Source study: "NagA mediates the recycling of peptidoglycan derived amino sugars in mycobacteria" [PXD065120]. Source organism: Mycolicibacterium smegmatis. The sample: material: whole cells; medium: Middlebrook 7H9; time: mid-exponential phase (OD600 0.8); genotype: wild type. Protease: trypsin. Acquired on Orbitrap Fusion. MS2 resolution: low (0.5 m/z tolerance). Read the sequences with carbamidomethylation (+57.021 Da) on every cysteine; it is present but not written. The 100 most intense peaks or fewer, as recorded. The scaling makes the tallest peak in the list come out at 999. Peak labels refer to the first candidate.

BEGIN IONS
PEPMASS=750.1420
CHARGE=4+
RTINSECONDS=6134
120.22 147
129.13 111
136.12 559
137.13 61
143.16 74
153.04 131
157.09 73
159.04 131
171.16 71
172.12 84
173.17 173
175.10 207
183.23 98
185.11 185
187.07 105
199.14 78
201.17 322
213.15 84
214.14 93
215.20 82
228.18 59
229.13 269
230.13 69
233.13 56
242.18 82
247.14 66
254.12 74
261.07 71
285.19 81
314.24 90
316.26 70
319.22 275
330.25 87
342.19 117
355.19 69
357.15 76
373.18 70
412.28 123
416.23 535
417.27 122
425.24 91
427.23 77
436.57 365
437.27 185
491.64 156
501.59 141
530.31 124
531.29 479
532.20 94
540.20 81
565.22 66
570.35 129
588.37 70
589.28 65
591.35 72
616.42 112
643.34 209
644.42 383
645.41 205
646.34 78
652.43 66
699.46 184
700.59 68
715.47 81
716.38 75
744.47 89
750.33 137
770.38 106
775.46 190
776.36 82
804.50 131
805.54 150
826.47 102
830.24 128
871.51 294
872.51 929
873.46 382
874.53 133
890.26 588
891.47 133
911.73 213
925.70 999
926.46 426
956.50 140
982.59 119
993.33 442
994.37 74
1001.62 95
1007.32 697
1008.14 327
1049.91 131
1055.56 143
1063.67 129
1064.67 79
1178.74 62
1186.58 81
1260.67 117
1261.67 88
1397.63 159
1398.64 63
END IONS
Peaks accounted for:
m/z 120.22: immonium F
m/z 136.12: immonium Y
m/z 157.09: y1-H2O
m/z 175.10: y1
m/z 229.13: y2-NH3
m/z 254.12: b2-NH3
m/z 342.19: y3-NH3
m/z 416.23: y4
m/z 417.27: y4 isotope
m/z 427.23: a4
m/z 437.27: b4-H2O
m/z 531.29: y5
m/z 532.20: y5 isotope
m/z 570.35: b5
m/z 643.34: a6
m/z 644.42: y6
m/z 645.41: y6 isotope
m/z 699.46: b12++
m/z 770.38: b7
m/z 775.46: y7
m/z 776.36: y7 isotope
m/z 804.50: b14++
m/z 872.51: y8
m/z 873.46: y8 isotope
m/z 890.26: b17++
m/z 925.70: b18++
m/z 982.59: b9
m/z 1007.32: b19++
m/z 1063.67: b20++
m/z 1260.67: b11
m/z 1261.67: b11 isotope
m/z 1397.63: b12
m/z 1398.64: b12 isotope
Likeliest peptide: NRPSDTVLVFMHPIGGGAYLPMIN(deam)GLAR (0.90)
Modifications: deamidation on N24; Chemical formula: C134H213N37O37S2; Monoisotopic mass: 2996.5365 Da; Mass error: +0.8 ppm; Organism: Mycolicibacterium smegmatis; Observed mass: 2996.539 Da